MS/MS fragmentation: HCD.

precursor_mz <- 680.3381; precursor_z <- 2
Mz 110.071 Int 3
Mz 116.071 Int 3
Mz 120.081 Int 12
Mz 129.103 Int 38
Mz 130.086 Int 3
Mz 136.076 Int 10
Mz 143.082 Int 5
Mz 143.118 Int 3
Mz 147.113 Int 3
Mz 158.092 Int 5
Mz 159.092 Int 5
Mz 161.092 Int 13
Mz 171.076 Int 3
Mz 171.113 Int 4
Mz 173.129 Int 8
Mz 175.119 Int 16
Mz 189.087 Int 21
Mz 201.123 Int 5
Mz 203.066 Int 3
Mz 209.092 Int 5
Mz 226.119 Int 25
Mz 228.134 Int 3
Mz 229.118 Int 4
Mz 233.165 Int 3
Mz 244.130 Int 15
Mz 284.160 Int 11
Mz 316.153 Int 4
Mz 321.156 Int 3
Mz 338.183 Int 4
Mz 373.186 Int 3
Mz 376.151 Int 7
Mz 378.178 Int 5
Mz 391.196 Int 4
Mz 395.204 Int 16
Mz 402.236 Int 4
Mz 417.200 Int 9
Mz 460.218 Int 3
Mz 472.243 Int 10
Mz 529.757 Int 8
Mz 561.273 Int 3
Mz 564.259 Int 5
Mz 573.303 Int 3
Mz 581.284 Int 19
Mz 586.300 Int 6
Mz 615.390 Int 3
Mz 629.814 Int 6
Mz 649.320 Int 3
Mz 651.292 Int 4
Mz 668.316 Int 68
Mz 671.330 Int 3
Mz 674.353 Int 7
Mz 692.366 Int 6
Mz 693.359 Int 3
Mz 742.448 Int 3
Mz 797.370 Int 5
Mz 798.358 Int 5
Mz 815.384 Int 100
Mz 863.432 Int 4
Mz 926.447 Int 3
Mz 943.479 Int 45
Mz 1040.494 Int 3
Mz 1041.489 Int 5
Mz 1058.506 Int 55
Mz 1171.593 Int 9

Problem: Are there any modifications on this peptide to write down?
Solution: No modifications to list.

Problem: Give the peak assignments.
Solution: 120.081: immonium F, 136.076: immonium Y, 158.092: y1-NH3, 159.092: immonium W, 161.092: a2, 171.076: b2-H2O, 173.129: SI-CO internal, 175.119: y1, 189.087: b2, 201.123: SI internal, 229.118: ID internal, 244.130: DK internal, 284.160: b3-H2O, 316.153: SID internal, 321.156: y2-NH3, 338.183: y2, 378.178: y3-NH3, 391.196: DKF internal, 395.204: y3, 417.200: b4, 472.243: y7(2+), 529.757: y8(2+), 564.259: y4-NH3, 581.284: y4, 586.300: y9(2+), 629.814: y10(2+), 651.292: y5-NH3, 668.316: y5, 671.330: prec-H2O(2+), 674.353: b6-H2O, 692.366: b6, 797.370: y6-H2O, 798.358: y6-NH3, 815.384: y6, 926.447: y7-NH3, 943.479: y7, 1040.494: y8-H2O, 1041.489: y8-NH3, 1058.506: y8, 1171.593: y9

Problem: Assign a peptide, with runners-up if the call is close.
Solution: TSIDKFSWGYR 99%

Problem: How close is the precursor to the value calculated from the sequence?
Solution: Theoretical m/z 680.3382; mass error -0.2 ppm.

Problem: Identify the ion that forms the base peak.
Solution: m/z: 815.384 | Ion: y6 | Description: the last 6 residues (FSWGYR), charge 1+

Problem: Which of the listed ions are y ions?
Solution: y1, y2, y3, y4, y5, y6, y7, y8, y9 and y10.

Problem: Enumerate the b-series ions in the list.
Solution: b2, b4 and b6.